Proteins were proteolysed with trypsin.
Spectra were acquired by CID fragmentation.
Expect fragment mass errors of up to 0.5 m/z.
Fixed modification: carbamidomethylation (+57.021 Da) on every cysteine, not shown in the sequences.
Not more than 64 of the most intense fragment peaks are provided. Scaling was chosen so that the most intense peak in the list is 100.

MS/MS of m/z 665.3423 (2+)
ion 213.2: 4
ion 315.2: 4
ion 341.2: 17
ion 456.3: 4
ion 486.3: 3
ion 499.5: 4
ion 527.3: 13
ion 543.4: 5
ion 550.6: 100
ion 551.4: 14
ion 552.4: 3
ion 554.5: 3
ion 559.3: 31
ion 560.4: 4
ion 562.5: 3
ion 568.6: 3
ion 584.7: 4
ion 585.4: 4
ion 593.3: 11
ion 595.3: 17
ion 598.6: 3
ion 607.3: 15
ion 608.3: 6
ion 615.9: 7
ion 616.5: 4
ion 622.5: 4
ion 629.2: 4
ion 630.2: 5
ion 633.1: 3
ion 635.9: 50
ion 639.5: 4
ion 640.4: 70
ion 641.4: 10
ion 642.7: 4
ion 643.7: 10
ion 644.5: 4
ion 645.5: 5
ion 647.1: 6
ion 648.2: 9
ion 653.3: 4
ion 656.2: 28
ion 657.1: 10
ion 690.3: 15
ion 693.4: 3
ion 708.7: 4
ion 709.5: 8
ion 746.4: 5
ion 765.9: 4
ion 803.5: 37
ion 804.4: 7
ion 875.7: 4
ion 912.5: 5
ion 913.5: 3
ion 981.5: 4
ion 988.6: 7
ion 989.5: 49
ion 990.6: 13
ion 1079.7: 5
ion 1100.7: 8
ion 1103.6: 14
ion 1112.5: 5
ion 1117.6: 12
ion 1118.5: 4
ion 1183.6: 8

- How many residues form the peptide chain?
  The peptide has 11 residues.

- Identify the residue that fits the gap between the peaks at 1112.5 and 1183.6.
  The match is alanine (A): gap 71.1, residue mass 71.0.

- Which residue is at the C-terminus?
  K = lysine.

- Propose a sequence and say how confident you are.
  * VIQWYPGHMAK (prob. 99%)

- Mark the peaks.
  486.3 y4; 543.4 y5 +G; 640.4 y6 +P; 803.5 y7 +Y; 989.5 y8 +W; 1117.6 y9 +Q; 559.3 y9^2; 615.9 y10^2 +I; 213.2 b2 +VI; 341.2 b3 +Q; 527.3 b4 +W; 690.3 b5 +Y; 981.5 b8 +PGH; 1112.5 b9 +M; 1183.6 b10 +A; 656.2 p-H2O^2; 641.4 y6 isotope; 804.4 y7 isotope; 990.6 y8 isotope; 1118.5 y9 isotope

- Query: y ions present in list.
  y4, y5, y6, y7, y8, y9 and y10.

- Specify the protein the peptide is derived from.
  Ribosome biogenesis GTPase A (NWMN_1153, A0A0H3KCE7), residues 2 to 12.